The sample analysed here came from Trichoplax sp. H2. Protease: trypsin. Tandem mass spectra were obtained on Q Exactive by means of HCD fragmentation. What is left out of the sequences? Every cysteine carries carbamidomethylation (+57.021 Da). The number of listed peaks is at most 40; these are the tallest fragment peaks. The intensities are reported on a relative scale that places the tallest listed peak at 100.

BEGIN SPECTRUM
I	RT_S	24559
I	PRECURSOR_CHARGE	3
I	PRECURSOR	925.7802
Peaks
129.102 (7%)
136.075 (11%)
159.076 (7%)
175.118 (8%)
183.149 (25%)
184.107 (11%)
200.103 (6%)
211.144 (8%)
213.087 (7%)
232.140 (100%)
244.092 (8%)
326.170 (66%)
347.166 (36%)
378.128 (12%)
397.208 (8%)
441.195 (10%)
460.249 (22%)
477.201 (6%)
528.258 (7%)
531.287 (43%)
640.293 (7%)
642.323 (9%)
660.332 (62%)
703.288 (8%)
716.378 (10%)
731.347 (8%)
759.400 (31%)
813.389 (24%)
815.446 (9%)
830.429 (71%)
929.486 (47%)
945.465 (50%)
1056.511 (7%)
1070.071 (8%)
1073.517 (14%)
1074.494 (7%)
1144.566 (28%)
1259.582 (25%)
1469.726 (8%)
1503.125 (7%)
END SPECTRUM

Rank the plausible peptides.
NPPGFAFVVFDDPLDAQDAVEALDGR
Estimated confidence: 0.99
Competing matches: n/a

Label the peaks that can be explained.
- y1, 175.118
- internal PL-CO, 183.149
- a2, 184.107
- internal AQ, 200.103
- internal PL, 211.144
- internal DP, 213.087
- y2, 232.140
- internal QD, 244.092
- internal DPL, 326.170
- y3, 347.166
- internal FDD, 378.128
- internal PLDA, 397.208
- internal DDPL, 441.195
- y4, 460.249
- y10-H2O++, 528.258
- y5, 531.287
- internal PLDAQD, 640.293
- y6-H2O, 642.323
- y6, 660.332
- b7, 731.347
- y7, 759.400
- b8-NH3, 813.389
- b8, 830.429
- b9, 929.486
- y9, 945.465
- y10-NH3, 1056.511
- y10, 1073.517
- y11, 1144.566
- y12, 1259.582
- y14, 1469.726

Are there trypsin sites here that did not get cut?
No missed cleavages.